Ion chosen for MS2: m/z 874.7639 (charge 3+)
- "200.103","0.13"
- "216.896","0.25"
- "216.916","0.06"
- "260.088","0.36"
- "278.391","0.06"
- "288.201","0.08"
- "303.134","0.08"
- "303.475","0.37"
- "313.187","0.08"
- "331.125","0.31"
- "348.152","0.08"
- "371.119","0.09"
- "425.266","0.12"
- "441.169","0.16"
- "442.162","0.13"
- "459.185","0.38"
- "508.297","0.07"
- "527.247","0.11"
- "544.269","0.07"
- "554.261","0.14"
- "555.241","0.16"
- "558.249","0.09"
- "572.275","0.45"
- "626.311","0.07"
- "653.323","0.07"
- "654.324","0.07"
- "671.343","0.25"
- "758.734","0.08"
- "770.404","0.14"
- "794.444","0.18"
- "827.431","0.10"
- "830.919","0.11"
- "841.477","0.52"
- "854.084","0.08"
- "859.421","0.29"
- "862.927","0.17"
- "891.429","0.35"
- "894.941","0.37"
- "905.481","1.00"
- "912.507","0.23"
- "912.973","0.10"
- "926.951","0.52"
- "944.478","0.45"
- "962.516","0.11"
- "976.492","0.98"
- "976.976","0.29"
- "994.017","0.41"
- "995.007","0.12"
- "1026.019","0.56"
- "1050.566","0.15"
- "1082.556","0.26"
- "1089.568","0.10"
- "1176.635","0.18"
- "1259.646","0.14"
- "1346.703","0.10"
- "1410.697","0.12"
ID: SGDAQIVVAGGQESM[+15.9949]SLAPHVM[+15.9949]HLR (confident, 99%)
Molecular formula: C109H180N34O37S2 | Monoisotopic mass: 2621.2690 Da | Error: +0.3 ppm | Intensity explained: 71% | Order not fixed by the main ion series: S1-D3, G11-E13, S14-M15, S16-A18, P19-M22, L24-R25
Marked peaks:
288.201  y2
425.266  y3
905.481  y7
1176.635  y10
1410.697  y12
862.927  y15++
891.429  y16++
926.951  y17++
976.492  y18++
1026.019  y19++
1082.556  y20++
260.088  b3
331.125  b4
459.185  b5
572.275  b6
671.343  b7
770.404  b8
841.477  y7-CH4SO
1346.703  y12-CH4SO
830.919  y15-CH4SO++
944.478  y18-CH4SO++
994.017  y19-CH4SO++
1050.566  y20-CH4SO++
441.169  b5-H2O
442.162  b5-NH3
554.261  b6-H2O
555.241  b6-NH3
653.323  b7-H2O
303.134  a4
200.103  internal AQ
313.187  internal AQI

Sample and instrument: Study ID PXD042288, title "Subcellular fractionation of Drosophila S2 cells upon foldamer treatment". Source species: Drosophila melanogaster. Sample details: material: cultured cells; medium: Schneider's Drosophila medium; time: 48 h. Cleavage enzyme: trypsin. Peptides were fragmented with HCD and the spectra were recorded on Q Exactive HF.